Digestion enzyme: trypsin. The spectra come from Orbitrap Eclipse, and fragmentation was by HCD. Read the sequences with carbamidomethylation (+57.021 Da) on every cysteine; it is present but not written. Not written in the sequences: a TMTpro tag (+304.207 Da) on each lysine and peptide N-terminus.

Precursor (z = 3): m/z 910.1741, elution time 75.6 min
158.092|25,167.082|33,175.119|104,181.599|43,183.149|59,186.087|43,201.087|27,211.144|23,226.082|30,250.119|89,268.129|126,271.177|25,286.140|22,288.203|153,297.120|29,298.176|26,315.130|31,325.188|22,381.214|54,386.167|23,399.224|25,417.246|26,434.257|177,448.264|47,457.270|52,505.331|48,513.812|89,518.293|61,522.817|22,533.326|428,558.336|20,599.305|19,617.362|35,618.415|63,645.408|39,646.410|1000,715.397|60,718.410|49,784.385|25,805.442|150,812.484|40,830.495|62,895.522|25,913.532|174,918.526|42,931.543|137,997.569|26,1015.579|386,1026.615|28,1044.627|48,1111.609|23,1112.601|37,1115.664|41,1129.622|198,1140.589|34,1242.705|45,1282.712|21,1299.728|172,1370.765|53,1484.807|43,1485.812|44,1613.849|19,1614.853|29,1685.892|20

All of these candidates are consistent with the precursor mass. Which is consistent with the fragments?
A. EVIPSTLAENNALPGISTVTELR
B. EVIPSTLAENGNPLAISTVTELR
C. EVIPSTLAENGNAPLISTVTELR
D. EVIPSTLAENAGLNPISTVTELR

Select D (EVIPSTLAENAGLNPISTVTELR). How many b and y ions does each candidate match? 18 for A, 18 for B, 18 for C and 22 for D.

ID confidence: 0.99
Fragment ions: 158.092 (y1-NH3); 175.119 (y1); 183.149 (IP-CO internal); 186.087 (NA internal); 201.087 (AE internal); 211.144 (IP internal); 268.129 (PST-H2O internal); 271.177 (y2-NH3); 286.140 (PST internal); 288.203 (y2); 297.120 (AEN-H2O internal); 298.176 (IPS internal); 315.130 (AEN internal); 325.188 (LNP internal); 386.167 (AENA internal); 399.224 (IPST internal); 417.246 (y3); 434.257 (b1); 505.331 (a2); 518.293 (y4); 533.326 (b2); 599.305 (PSTLAE internal); 617.362 (y5); 618.415 (a3); 646.410 (b3); 718.410 (y6); 805.442 (y7); 812.484 (b5-H2O); 830.495 (b5); 913.532 (b6-H2O); 918.526 (y8); 931.543 (b6); 997.569 (y9-H2O); 1015.579 (y9); 1026.615 (b7-H2O); 1044.627 (b7); 1111.609 (y10-H2O); 1112.601 (y10-NH3); 1115.664 (b8); 1129.622 (y10); 1242.705 (y11); 1282.712 (y12-NH3); 1299.728 (y12); 1370.765 (y13); 1484.807 (y14); 1485.812 (y14+i); 1613.849 (y15); 1614.853 (y15+i)